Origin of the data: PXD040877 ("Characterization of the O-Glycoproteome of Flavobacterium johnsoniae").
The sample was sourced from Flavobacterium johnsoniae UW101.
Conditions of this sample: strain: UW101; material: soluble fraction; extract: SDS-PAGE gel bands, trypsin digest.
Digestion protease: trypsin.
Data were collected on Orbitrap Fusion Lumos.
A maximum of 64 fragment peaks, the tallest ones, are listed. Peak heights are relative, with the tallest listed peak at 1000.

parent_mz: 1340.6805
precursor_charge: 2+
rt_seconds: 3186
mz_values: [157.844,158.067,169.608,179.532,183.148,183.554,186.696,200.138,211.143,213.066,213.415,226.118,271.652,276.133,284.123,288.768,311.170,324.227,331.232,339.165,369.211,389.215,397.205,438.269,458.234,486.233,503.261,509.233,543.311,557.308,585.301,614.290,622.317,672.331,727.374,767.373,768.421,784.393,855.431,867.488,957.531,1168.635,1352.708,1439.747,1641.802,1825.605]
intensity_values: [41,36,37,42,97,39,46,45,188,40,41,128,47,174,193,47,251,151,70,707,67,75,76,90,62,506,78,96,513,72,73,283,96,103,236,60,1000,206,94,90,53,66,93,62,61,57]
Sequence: AN[Ammonia-loss]GIFQIGAAISDSPSGPFVPQPDAIK
Reliability: leaning
Peaks accounted for: 226.12 (PQ internal); 276.13 (FQ internal); 284.12 (PDA internal); 311.17 (a4); 331.23 (y3); 339.17 (b4); 389.22 (IFQ internal); 397.21 (PDAI internal); 458.23 (a5); 486.23 (b5); 509.23 (PQPDA internal); 543.31 (y5); 585.30 (PSGPFV internal); 614.29 (b6); 622.32 (PQPDAI internal); 727.37 (b7); 767.37 (b8-17); 768.42 (y7); 784.39 (b8); 855.43 (b9); 867.49 (y8); 1168.64 (y11); 1352.71 (y13); 1439.75 (y14); 1641.80 (y16)